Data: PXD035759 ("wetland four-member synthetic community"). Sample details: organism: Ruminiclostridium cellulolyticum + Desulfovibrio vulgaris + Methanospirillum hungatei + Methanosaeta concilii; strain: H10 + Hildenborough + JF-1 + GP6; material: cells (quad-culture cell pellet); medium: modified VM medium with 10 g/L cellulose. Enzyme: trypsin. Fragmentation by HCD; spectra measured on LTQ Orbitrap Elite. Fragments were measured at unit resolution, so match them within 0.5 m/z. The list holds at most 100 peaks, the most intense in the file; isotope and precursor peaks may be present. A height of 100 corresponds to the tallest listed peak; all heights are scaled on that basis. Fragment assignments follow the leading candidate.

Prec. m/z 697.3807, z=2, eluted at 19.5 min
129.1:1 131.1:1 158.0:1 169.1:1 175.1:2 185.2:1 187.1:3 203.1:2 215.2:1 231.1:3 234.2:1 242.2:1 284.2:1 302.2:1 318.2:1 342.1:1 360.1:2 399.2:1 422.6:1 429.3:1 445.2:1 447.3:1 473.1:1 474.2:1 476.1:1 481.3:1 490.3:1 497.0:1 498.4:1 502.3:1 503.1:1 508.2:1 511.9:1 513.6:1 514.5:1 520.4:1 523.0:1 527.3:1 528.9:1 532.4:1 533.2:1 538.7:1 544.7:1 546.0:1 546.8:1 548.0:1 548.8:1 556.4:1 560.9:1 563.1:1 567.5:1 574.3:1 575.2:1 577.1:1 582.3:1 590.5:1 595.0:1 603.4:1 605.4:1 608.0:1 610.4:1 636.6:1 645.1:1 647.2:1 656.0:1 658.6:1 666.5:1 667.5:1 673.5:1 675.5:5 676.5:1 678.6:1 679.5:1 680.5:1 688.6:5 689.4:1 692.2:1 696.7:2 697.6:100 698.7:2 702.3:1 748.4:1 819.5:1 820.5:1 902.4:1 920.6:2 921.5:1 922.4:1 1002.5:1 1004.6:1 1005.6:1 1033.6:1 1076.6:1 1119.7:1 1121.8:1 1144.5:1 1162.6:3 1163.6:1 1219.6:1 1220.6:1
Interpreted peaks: y1 +R = 175.1 | y4 +NGV = 445.2 | y5 +G = 502.3 | y6 +T = 603.4 | y7 +V = 702.3 | y11(2+) = 590.5 | b2 +TL = 215.2 | b3 +S = 302.2 | b12 = 1219.6 | b3-H2O = 284.2 | a2 = 187.1 | a5 = 508.2 | p-H2O(2+) = 688.6 | b12+i = 1220.6
Plausible peptides:
- TLSAYRVTGNGVR (99%)
Modified residues: none | Formula: C59H100N20O19 | Calculated mass: 1392.7474 Da | Precursor mass error: -0.4 ppm | Intensity explained: 9% | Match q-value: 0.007 | Organism: Ruminiclostridium cellulolyticum | Precursor neutral mass: 1392.747 Da | Stretches of unproven order: T1-L2, A4-R6, N10-V12